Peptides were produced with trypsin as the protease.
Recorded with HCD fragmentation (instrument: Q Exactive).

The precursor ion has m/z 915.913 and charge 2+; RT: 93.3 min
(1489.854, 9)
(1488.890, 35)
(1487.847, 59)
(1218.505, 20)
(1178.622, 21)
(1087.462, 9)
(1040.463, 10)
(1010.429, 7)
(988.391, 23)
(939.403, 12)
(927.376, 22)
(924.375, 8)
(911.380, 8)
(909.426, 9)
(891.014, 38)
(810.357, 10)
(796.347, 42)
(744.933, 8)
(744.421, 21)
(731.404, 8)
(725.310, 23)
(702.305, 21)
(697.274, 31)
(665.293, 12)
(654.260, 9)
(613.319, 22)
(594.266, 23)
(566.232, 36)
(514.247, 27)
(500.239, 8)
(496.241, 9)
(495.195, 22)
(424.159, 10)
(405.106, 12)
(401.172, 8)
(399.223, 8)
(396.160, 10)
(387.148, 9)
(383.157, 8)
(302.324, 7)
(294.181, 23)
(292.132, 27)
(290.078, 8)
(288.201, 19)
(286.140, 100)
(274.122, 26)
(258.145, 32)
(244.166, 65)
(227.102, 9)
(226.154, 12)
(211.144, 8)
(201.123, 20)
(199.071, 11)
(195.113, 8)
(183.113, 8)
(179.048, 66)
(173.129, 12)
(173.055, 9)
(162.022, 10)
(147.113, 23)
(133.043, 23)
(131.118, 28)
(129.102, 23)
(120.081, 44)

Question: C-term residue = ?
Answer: Cysteine (C).

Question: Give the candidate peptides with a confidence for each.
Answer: DGLLDVMVGDNHAAMLC[Carbamidomethyl]
Assignment confidence: almost certain
Close rivals: none

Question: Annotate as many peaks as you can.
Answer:
133.043	imm C(cam)
173.055	b2+
179.048	y1+
258.145	a3+
274.122	y2-H2O+
286.140	b3+
292.132	y2+
399.223	b4+
424.159	int GDNH
496.241	b5-H2O+
514.247	b5+
613.319	b6+
702.305	y6+
988.391	y9+
1087.462	y10+
1218.505	y11+